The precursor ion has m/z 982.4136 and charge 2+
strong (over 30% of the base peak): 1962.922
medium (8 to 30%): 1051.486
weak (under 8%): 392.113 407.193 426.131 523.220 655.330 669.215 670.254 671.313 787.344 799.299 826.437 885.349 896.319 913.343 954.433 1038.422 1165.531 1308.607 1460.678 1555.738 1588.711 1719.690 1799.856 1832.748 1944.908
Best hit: MLYDM[+15.9949]ENPPADEYFGR
Assignment confidence: 99%
Modifications: oxidation on M5
Calculated monoisotopic mass: 1962.8128 Da
Cleavages seen: 7 of 15
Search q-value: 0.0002
Neutral mass: 1962.813 Da
Labelled peaks: internal DM[+15.9949]E at 392.113, internal YDM[+15.9949] at 426.131, b4 at 523.220, b5 at 670.254, y5 at 671.313, b6 at 799.299, a7 at 885.349, b7-NH3 at 896.319, b7 at 913.343, y8 at 954.433, y9 at 1051.486, y10 at 1165.531, y14 at 1719.690

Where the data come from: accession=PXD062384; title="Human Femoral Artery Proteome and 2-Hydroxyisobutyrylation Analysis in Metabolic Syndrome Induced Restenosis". Sample from Homo sapiens. The protease here was trypsin. The mass spectrometer used for acquisition was timsTOF Pro. Where isotope peaks gave a fragment's charge, it was converted to its singly charged m/z.